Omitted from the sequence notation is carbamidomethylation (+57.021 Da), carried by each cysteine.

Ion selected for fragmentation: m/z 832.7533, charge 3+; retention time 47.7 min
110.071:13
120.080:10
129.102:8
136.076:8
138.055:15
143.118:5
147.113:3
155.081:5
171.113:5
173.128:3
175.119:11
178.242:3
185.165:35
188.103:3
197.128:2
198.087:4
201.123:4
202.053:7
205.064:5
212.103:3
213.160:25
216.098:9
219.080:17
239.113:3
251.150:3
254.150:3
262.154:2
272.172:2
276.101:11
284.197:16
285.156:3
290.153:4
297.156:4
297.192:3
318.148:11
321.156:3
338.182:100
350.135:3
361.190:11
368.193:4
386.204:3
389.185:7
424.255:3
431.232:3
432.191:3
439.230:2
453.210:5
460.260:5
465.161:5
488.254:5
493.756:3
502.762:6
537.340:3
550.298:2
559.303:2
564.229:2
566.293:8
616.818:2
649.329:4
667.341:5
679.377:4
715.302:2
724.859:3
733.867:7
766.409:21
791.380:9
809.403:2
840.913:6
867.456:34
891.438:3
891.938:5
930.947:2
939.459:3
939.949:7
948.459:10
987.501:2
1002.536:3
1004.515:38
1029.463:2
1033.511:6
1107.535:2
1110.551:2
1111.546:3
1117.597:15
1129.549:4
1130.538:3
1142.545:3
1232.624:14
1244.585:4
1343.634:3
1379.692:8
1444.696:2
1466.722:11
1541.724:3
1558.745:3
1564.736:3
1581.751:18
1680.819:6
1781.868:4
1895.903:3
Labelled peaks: y1 +R at 175.119, y2 +Y at 338.182, y3 +D at 453.210, y4 +L at 566.293, y5 +I at 679.377, y6 +S at 766.409, y7 +T at 867.456, y8 +H at 1004.515, y8++ at 502.762, y9 +I at 1117.597, y9++ at 559.303, y10 +D at 1232.624, y10++ at 616.818, y11 +F at 1379.692, y12 +S at 1466.722, y12++ at 733.867, y13 +D at 1581.751, y13++ at 791.380, y14 +V at 1680.819, y14++ at 840.913, y15 +T at 1781.868, y15++ at 891.438, y16 +N at 1895.903, y16++ at 948.459, y18++ +GI at 1033.511, y20++ +AM(+15.99) at 1142.545, b2 +IV at 213.160, b3 +A at 284.197, b4 +M(+15.99) at 431.232, b5 +G at 488.254, y2-NH3 at 321.156, y8-H2O++ at 493.756, y9-H2O++ at 550.298, y12-H2O++ at 724.859, y13-NH3 at 1564.736, y16-H2O++ at 939.459, y16-NH3++ at 939.949, y20-CH4SO++ at 1110.551, b5-CH4SO at 424.255, b6-CH4SO at 537.340, a2 at 185.165, a5 at 460.260, internal VA-CO at 143.118, internal VA at 171.113, internal TV-CO at 173.128, internal NT-CO at 188.103, internal NT-H2O at 198.087, internal TV at 201.123, internal M(+15.99)G at 205.064, internal NT at 216.098, internal AM(+15.99) at 219.080, internal HT at 239.113, internal IH at 251.150, internal AM(+15.99)G at 276.101, internal GIN at 285.156, internal VAM(+15.99) at 318.148, internal DSF at 350.135, internal GINT at 386.204, internal AM(+15.99)GI at 389.185, internal M(+15.99)GIN at 432.191, internal IHTS at 439.230, internal DSFD at 465.161, immonium H at 110.071, immonium F at 120.080, immonium Y at 136.076, y15++ isotope at 891.938
Ranked matches:
1. IVAM(+15.99)GINTVDSFDIHTSILDYR (confidence 99%)
Elemental formula: C110H174N28O36S | Theoretical neutral mass: 2495.2366 Da | Precursor error: +0.6 ppm | Bond coverage: 20 of 21 | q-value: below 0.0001 | Source protein: Meso-diaminopimelate D-dehydrogenase (CLI71_10825, A0A0S3UJ72) | Location: 80-101 | Protein's organism: Prevotella intermedia

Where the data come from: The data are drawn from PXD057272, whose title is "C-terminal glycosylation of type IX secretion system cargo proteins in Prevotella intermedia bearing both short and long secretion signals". The sample under study is from Prevotella intermedia ATCC 25611 = DSM 20706. Sample details: strain: ATCC 25611; medium: brain-heart infusion and tryptic soy broth with hemin, vitamin K and cysteine; time: 24 h growth. The peptides result from digestion with trypsin. Spectra were acquired on Orbitrap Fusion Lumos.